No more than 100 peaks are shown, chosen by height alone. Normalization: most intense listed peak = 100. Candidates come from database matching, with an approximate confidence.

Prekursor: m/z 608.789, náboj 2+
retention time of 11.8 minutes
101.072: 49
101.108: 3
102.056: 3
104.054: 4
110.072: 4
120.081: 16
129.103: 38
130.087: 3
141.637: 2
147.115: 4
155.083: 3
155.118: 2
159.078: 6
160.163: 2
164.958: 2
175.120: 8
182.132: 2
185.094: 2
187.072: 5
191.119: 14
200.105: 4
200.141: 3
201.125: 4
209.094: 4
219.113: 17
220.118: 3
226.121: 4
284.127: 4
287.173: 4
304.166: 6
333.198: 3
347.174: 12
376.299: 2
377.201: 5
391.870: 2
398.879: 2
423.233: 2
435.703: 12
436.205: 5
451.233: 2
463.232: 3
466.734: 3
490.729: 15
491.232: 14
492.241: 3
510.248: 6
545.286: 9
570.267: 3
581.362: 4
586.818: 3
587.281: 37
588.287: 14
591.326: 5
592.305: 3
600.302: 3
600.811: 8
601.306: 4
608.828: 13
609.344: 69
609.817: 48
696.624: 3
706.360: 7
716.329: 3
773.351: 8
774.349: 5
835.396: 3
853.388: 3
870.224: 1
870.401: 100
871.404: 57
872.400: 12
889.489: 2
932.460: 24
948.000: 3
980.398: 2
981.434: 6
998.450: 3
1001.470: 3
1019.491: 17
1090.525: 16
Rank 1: FAQPGEPGEER (almost certain, 99%)
Mods: none
Chemical formula: C52H77N15O19
Theoretical neutral mass: 1215.5520 Da
Cleavages seen: 7 of 10
Protein: GTPase Obg (obg, A0A4P6HJ29)
Ion assignments:
m/z 101.072: imm Q
m/z 102.056: imm E
m/z 120.081: imm F
m/z 155.083: internal-PG
m/z 159.078: internal-GE-CO
m/z 175.120: y1
m/z 187.072: internal-GE
m/z 191.119: a2
m/z 200.105: internal-AQ
m/z 219.113: b2
m/z 220.118: b2 M+1
m/z 226.121: internal-QP
m/z 284.127: internal-PGE
m/z 304.166: y2
m/z 347.174: b3
m/z 435.703: y8++
m/z 436.205: y8++ M+1
m/z 490.729: y9-H2O++
m/z 491.232: y9-H2O++ M+1
m/z 587.281: y5
m/z 588.287: y5 M+1
m/z 716.329: y6
m/z 773.351: y7
m/z 774.349: y7 M+1
m/z 870.401: y8
m/z 871.404: y8 M+1
m/z 981.434: y9-NH3
m/z 998.450: y9

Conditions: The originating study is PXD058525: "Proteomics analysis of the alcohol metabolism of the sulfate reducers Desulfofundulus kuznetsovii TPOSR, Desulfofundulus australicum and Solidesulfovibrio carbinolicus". Proteolytic enzyme: trypsin. Peptides were fragmented with HCD and the spectra were recorded on Orbitrap Exploris 480.